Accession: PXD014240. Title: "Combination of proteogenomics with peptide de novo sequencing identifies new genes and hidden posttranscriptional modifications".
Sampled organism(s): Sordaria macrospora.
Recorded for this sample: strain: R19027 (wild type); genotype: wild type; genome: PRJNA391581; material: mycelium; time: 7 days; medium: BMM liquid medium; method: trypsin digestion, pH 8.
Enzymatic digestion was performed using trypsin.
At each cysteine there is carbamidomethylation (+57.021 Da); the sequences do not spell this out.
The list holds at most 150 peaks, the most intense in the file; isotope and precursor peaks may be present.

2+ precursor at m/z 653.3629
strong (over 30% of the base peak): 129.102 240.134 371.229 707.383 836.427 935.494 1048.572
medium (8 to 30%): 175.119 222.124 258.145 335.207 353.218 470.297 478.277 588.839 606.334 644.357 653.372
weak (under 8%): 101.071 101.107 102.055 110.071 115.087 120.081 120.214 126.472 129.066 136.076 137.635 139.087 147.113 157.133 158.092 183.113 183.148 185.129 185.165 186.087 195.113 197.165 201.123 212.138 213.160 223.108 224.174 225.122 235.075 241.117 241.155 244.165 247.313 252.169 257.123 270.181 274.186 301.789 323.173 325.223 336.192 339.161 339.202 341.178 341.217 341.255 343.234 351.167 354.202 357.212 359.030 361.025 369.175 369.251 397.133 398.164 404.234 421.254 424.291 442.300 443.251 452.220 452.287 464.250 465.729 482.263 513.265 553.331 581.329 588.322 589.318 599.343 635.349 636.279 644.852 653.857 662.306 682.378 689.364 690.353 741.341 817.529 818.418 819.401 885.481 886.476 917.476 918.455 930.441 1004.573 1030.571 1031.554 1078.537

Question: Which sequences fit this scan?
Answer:
#1 EKLVETQGFVR 99%

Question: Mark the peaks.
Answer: imm(Q) at 101.071, imm(K) at 101.107, a1+ at 102.055, imm(F) at 120.081, y1-NH3+ at 158.092, y1+ at 175.119, internal LV-CO at 185.165, internal QG at 186.087, internal LV at 213.160, b2-H2O+ at 240.134, b2-NH3+ at 241.117, b2+ at 258.145, y2+ at 274.186, internal KLV at 341.255, a3+ at 343.234, b3-H2O+ at 353.218, b3+ at 371.229, y3-NH3+ at 404.234, y3+ at 421.254, a4+ at 442.300, internal LVET at 443.251, b4-H2O+ at 452.287, b4+ at 470.297, y4+ at 478.277, b5-H2O+ at 581.329, y10++ at 588.839, b5+ at 599.343, y5+ at 606.334, precursor-H2O++ at 644.357, b6-H2O+ at 682.378, y6-NH3+ at 690.353, y6+ at 707.383, y7-H2O+ at 818.418, y7-NH3+ at 819.401, y7+ at 836.427, y8-H2O+ at 917.476, y8+ at 935.494, y9-H2O+ at 1030.571, y9-NH3+ at 1031.554, y9+ at 1048.572